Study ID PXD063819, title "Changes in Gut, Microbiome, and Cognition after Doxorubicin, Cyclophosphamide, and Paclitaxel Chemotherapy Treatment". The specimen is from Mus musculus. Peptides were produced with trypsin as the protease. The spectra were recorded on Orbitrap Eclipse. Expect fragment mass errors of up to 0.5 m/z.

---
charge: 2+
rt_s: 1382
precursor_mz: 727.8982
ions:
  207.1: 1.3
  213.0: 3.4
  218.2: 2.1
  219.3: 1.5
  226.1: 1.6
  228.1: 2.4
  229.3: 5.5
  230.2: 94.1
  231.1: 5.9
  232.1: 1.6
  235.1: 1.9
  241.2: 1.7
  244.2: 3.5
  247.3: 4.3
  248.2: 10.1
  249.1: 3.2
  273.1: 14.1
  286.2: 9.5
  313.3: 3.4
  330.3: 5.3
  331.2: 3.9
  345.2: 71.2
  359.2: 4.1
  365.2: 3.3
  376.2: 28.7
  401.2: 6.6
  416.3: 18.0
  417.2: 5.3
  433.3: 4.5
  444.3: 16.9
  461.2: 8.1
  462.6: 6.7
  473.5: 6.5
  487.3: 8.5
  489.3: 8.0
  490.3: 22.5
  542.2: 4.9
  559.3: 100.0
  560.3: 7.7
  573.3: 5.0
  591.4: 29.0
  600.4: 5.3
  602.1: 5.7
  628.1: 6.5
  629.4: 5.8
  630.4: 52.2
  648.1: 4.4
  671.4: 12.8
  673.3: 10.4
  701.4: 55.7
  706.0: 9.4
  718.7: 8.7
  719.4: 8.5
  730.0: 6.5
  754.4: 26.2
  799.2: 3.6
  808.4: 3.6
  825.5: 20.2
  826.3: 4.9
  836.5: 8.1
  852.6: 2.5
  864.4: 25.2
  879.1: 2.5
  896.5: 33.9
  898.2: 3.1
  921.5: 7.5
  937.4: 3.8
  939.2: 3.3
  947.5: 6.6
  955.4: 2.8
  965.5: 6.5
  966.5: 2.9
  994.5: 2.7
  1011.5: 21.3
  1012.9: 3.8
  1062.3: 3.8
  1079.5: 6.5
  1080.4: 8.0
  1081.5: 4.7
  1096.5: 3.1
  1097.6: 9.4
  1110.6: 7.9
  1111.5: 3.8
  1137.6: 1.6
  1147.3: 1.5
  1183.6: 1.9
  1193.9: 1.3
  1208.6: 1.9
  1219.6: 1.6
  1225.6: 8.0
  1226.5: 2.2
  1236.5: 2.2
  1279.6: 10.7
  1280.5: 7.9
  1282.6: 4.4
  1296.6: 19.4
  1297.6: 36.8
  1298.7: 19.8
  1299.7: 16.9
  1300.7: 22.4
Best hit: [TMT6plex]-DVDAAYTNK[TMT6plex]
Estimated probability: 0.99
PTMs: a TMT 6/10/11-plex tag on the N-terminus and a TMT 6/10/11-plex tag on K9 | Calculated monoisotopic mass: 1453.7819 Da | Precursor error: -0.0 ppm | Explained intensity: 51% | Backbone bonds with an ion: 8 of 8 | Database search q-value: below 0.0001 | Protein's organism: Mus musculus | Residues whose order the peaks leave open: none
Interpreted peaks: 345.2 b1, 359.2 y1-NH3, 376.2 y1, 416.3 a2, 444.3 b2, 490.3 y2, 559.3 b3, 560.3 b3 iso1, 573.3 y3-H2O, 591.4 y3, 630.4 b4, 701.4 b5, 754.4 y4, 808.4 y5-NH3, 825.5 y5, 864.4 b6, 896.5 y6, 947.5 b7-H2O, 965.5 b7, 966.5 b7 iso1, 994.5 y7-NH3, 1011.5 y7, 1079.5 b8, 1110.6 y8, 1111.5 y8 iso1